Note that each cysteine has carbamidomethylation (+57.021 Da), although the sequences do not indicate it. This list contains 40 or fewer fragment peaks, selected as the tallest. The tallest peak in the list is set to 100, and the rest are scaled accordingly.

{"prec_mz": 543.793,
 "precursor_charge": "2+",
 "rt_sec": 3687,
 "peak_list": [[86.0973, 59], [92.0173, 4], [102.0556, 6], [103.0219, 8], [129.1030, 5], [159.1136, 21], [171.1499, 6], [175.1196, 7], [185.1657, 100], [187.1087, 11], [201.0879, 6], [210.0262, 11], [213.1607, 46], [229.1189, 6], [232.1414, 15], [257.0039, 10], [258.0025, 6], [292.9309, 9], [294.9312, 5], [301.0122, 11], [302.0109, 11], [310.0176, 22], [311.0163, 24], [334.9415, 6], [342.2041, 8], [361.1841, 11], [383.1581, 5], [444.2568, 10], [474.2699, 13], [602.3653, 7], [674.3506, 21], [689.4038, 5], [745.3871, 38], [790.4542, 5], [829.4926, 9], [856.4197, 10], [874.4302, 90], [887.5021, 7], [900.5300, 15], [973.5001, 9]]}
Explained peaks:
| m/z | ion |
|---|---|
| 175.1196 | y1 |
| 232.1414 | y2 |
| 361.1841 | y3 |
| 474.2699 | y4 |
| 674.3506 | y6 |
| 745.3871 | y7 |
| 874.4302 | y8 |
| 973.5001 | y9 |
| 213.1607 | b2 |
| 342.2041 | b3 |
| 856.4197 | y8-H2O |
| 185.1657 | a2 |
| 201.0879 | internal EA |
| 229.1189 | internal VE |
| 86.0973 | L/I immonium |
| 102.0556 | E immonium |
Proposed peptides:
  LVEAEALEGR (near certain, 99%)
Mods: none | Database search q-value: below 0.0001 | Neutral mass: 1085.571 Da | Order not fixed by the main ion series: E5-A6

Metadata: The proteins were cleaved with trypsin. Acquisition instrument: Q Exactive.